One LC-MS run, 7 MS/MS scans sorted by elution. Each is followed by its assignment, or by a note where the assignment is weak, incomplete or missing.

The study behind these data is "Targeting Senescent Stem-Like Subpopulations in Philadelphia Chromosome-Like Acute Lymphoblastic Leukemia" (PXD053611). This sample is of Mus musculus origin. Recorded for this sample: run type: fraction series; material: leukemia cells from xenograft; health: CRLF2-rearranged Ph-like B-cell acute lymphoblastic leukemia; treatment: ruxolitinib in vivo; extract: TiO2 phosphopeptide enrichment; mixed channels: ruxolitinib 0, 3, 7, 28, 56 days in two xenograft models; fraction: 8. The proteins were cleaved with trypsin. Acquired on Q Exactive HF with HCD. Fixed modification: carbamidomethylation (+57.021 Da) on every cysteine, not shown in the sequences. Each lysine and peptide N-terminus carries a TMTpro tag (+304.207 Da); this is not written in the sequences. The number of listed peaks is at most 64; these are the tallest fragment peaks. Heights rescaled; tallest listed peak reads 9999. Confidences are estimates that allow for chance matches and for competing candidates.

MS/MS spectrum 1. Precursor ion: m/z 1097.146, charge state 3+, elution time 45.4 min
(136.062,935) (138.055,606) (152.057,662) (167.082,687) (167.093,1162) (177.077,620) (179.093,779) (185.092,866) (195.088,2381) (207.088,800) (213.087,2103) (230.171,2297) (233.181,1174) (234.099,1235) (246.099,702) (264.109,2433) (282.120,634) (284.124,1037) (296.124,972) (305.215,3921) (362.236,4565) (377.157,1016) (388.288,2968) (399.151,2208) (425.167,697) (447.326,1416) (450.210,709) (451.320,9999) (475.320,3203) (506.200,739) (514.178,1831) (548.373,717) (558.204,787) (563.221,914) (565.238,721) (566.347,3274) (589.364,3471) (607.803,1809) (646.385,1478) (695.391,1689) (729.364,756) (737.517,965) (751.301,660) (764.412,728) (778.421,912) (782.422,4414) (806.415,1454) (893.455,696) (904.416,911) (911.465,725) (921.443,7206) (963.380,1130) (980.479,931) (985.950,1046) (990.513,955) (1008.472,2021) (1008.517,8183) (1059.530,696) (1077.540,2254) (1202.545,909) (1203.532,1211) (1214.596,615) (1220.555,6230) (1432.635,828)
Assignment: GLNGCDSPDPDADDSVGHS[Phospho]PESEDK with an M+1 precursor (confident)
Marked peaks: y1 = 451.320, y6 = 1008.517, b6 = 921.443, b9 = 1220.555, b1 = 362.236, y4 = 782.422, tag ion = 305.215, b3 = 589.364, y2 = 566.347, b2 = 475.320, GH internal = 195.088, y7-H3PO4 = 1077.540, DPDA internal = 399.151, PD internal = 213.087, b7 = 1008.472, PDADD internal = 514.178, y8-H3PO4²⁺ = 607.803, y3 = 695.391, b4 = 646.385, b5 = 806.415, a2 = 447.326, b9-NH3 = 1203.532, GH-CO internal = 167.093, y16-H3PO4²⁺ = 985.950, PDA internal = 284.124, y6-H2O = 990.513, a7 = 980.479, a5 = 778.421, b6-NH3 = 904.416, b9-H2O = 1202.545, SP internal = 185.092, b11 = 1432.635, PESED internal = 558.204, y11-H3PO4²⁺ = 729.364, y4-H2O = 764.412, y5 = 911.465, PDPD internal = 425.167, y5-H2O = 893.455, SP-H2O internal = 167.082, y8-H3PO4 = 1214.596

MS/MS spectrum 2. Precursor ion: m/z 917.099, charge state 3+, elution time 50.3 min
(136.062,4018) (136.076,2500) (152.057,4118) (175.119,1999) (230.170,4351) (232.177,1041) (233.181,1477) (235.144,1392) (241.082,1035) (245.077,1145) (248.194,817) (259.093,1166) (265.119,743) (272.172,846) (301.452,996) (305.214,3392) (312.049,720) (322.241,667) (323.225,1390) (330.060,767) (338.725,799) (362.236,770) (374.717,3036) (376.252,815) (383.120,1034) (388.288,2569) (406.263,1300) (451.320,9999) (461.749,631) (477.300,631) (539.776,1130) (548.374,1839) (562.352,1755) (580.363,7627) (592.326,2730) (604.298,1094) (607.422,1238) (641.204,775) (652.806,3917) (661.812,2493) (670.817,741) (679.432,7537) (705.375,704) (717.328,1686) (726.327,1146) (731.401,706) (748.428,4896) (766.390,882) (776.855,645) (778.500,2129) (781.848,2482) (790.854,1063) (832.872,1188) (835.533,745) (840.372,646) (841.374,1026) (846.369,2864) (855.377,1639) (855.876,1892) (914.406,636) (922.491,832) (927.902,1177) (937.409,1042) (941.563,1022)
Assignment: RTADSSSS[Phospho]EDEEEYVVEK with an M+1 precursor (tentative) / RTADSSS[Phospho]SEDEEEYVVEK with an M+1 precursor (tentative)
These differ only in where the modification sits.
Marked peaks (best match): y1 = 451.320, y2 = 580.363, y3 = 679.432, b4 = 748.428, tag ion = 305.214, b4²⁺ = 374.717, immonium Y = 136.076, b10-H3PO4²⁺ = 661.812, y4 = 778.500, b13-H3PO4²⁺ M+1 = 855.876, y2-H2O = 562.352, b13-H3PO4²⁺ = 855.377, EE internal = 259.093, b11-H3PO4²⁺ = 726.327, ED internal = 245.077, b8-H3PO4²⁺ = 539.776, b9-H3PO4²⁺ = 604.298, b12-H3PO4²⁺ = 790.854, EE-H2O internal = 241.082, y5 = 941.563, b6 = 922.491, b4-NH3 = 731.401, b6²⁺ = 461.749

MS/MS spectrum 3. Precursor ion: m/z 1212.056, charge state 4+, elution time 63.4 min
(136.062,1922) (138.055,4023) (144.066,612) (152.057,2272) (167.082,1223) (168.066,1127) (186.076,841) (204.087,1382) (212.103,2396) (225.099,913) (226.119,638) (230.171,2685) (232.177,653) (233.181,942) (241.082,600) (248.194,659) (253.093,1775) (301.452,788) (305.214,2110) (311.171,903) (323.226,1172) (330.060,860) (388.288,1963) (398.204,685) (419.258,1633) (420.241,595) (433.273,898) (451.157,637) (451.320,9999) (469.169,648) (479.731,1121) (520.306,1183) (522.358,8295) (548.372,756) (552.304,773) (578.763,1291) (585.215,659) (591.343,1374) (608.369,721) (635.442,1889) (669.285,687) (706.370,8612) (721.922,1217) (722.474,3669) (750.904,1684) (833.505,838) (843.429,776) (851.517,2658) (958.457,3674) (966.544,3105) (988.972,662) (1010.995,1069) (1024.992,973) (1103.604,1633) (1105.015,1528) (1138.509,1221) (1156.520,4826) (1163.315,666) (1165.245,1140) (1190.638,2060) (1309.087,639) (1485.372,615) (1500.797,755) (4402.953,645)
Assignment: NTADHDES[Phospho]PPRTPTGNAPSSESDIDISS[Phospho]PNVSHDESIAK with an M+2 precursor (tentative) / NTADHDES[Phospho]PPRTPTGNAPSSES[Phospho]DIDISSPNVSHDESIAK with an M+2 precursor (doubtful) / NTADHDES[Phospho]PPRTPTGNAPS[Phospho]SESDIDISSPNVSHDESIAK with an M+2 precursor (doubtful) / NTADHDES[Phospho]PPRTPTGNAPSS[Phospho]ESDIDISSPNVSHDESIAK with an M+2 precursor (doubtful)
These differ only in where the modification sits.
Marked peaks (best match): y1 = 451.320, b4 = 706.370, y2 = 522.358, b8-H3PO4 = 1156.520, b6 = 958.457, y4 = 722.474, y6 = 966.544, y5 = 851.517, PN internal = 212.103, tag ion = 305.214, y8 = 1190.638, y3 = 635.442, DH internal = 253.093, y11²⁺ = 750.904, b1 = 419.258, y7 = 1103.604, b3 = 591.343, b8-H3PO4²⁺ = 578.763, b2 = 520.306, b6²⁺ = 479.731, SH internal = 225.099, PNV internal = 311.171, y5-H2O = 833.505, b5 = 843.429, y7²⁺ = 552.304, y11 = 1500.797, PNVS internal = 398.204, b16-H3PO4²⁺ = 988.972, SHDE internal = 469.169

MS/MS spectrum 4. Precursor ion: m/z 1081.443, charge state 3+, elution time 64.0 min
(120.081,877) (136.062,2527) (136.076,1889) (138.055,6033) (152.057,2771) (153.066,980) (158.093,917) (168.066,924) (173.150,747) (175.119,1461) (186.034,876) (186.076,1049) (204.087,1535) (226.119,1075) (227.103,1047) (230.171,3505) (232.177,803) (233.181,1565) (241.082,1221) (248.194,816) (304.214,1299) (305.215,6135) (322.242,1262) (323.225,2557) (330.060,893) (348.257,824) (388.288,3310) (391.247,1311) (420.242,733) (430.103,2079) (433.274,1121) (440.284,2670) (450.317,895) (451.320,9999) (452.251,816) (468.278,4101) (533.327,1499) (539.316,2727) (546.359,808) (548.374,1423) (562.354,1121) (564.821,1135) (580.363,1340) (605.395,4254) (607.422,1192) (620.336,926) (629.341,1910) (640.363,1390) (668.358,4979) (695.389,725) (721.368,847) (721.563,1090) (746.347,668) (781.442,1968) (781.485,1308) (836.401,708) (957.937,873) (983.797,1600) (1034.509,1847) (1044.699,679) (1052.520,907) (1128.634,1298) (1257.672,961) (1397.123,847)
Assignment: YAEIS[Phospho]S[Phospho]DEDNDS[Phospho]DEAFESSRK (fairly confident)
Marked peaks: y1 = 451.320, tag ion = 305.215, b3 = 668.358, b1 = 468.278, b2 = 539.316, a1 = 440.284, b4 = 781.442, y8²⁺ = 629.341, immonium Y = 136.076, a3 = 640.363, y4²⁺ = 391.247, y4 = 781.485, y2²⁺ = 304.214, y7 = 1128.634, y2 = 607.422, y7²⁺ = 564.821, y8 = 1257.672, y8-H2O²⁺ = 620.336, immonium F = 120.081, y14-H3PO4²⁺ = 957.937, y10-H3PO4²⁺ = 721.368

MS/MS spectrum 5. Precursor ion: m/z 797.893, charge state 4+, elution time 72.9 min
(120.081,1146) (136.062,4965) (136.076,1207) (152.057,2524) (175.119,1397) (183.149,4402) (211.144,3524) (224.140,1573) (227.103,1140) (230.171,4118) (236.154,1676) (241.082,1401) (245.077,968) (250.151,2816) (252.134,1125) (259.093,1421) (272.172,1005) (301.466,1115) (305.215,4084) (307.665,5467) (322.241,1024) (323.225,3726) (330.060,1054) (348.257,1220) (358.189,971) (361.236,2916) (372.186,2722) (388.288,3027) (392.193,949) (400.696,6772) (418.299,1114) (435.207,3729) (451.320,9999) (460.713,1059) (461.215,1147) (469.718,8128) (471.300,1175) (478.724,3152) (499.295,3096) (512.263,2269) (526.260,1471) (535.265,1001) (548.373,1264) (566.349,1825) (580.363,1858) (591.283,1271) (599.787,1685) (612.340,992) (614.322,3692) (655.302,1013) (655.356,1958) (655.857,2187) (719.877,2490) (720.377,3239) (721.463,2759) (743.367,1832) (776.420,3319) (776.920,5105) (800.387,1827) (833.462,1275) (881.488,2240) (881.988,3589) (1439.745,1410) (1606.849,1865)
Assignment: GHDEGS[Phospho]SLEEPLIESSEVADNRK with an M+2 precursor (fairly confident) / GHDEGSS[Phospho]LEEPLIESSEVADNRK with an M+2 precursor (doubtful)
These differ only in where the modification sits.
Marked peaks (best match): y1 = 451.320, b5²⁺ = 400.696, b3²⁺ = 307.665, y11²⁺ M+1 = 776.920, PL-CO internal = 183.149, tag ion = 305.215, b6-H3PO4²⁺ = 435.207, b3 = 614.322, y13²⁺ M+1 = 881.988, PL internal = 211.144, y11²⁺ = 776.420, y10²⁺ M+1 = 720.377, b7-H3PO4²⁺ = 478.724, b2 = 499.295, y3²⁺ = 361.236, b2²⁺ = 250.151, y3 = 721.463, b4²⁺ = 372.186, y10²⁺ = 719.877, y13²⁺ = 881.488, y9²⁺ M+1 = 655.857, y9²⁺ = 655.356, b4 = 743.367, b5 = 800.387, b9-H3PO4²⁺ = 599.787, EE internal = 259.093, EE-H2O internal = 241.082, a2 = 471.300, EP internal = 227.103, b8-H3PO4²⁺ = 535.265, DE internal = 245.077

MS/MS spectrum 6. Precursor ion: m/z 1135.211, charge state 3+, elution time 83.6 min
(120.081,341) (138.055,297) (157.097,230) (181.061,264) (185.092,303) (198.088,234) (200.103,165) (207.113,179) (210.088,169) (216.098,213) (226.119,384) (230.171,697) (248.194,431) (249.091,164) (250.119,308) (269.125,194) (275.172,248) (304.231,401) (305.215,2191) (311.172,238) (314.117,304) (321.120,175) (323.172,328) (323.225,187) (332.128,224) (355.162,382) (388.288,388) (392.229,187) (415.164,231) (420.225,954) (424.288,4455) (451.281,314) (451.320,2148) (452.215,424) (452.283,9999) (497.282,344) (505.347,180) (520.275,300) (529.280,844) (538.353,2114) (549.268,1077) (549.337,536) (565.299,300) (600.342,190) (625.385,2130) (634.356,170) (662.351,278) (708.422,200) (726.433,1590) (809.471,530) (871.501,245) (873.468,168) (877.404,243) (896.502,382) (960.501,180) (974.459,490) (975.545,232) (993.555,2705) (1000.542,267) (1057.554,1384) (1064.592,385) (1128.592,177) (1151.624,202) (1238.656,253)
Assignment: FPPPQELS[Phospho]QDSFGSQASSAPSM[Oxidation]TSSK with an M+1 precursor (doubtful) / FPPPQELSQDSFGSQAS[Phospho]SAPSM[Oxidation]TSSK with an M+1 precursor (doubtful) / FPPPQELSQDSFGSQASS[Phospho]APSM[Oxidation]TSSK with an M+1 precursor (doubtful) / FPPPQELSQDS[Phospho]FGSQASSAPSM[Oxidation]TSSK with an M+1 precursor (doubtful)
These differ only in where the modification sits.
Marked peaks (best match): b1 = 452.283, a1 = 424.288, y7-CH4SO = 993.555, tag ion = 305.215, y1 = 451.320, y3 = 625.385, y2 = 538.353, y4 = 726.433, y7 = 1057.554, PPPQE internal = 549.268, PPPQ internal = 420.225, y7²⁺ = 529.280, b2 = 549.337, y5-CH4SO = 809.471, PPQE internal = 452.215, y8-CH4SO = 1064.592, PQ internal = 226.119, PQE internal = 355.162, y6-CH4SO = 896.502, y7-CH4SO²⁺ = 497.282, immonium F = 120.081, PPQ internal = 323.172, PSM[Oxidation]-H2O internal = 314.117, PS internal = 185.092, PPQEL internal = 565.299, y7-H2O²⁺ = 520.275, PPPQEL internal = 662.351, b6 = 1000.542, y10-CH4SO = 1238.656, b5 = 871.501, SQ-H2O internal = 198.088, PS-CO internal = 157.097, PSM[Oxidation] internal = 332.128, SQ internal = 216.098, y9-CH4SO = 1151.624, y4-H2O = 708.422, y6 = 960.501, y8 = 1128.592, y5 = 873.468, QA internal = 200.103, M[Oxidation]T internal = 249.091

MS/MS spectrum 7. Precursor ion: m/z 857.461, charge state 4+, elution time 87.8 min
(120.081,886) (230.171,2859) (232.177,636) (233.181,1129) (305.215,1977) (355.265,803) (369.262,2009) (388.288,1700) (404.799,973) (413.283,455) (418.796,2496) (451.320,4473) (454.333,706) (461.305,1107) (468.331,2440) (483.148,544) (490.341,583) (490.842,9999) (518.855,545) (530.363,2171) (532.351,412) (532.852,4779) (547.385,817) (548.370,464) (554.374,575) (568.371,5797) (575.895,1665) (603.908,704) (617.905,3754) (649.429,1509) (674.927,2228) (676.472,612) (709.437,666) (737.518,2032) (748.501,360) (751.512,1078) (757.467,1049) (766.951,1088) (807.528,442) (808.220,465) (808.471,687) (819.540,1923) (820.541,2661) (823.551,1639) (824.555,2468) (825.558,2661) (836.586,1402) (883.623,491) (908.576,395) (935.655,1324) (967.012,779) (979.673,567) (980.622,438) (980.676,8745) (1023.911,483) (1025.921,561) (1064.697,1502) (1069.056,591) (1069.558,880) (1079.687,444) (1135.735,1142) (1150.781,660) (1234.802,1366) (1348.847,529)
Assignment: KVVVQEGLCVLVPCNFS[Phospho]Y[Phospho]LK with an M+2 precursor (doubtful)
Marked peaks: y1 = 451.320, b2²⁺ = 418.796, b3²⁺ = 468.331, b7²⁺ = 674.927, b1 = 737.518, b1²⁺ = 369.262, tag ion = 305.215, b2 = 836.586, b3 = 935.655, immonium F = 120.081, b7 = 1348.847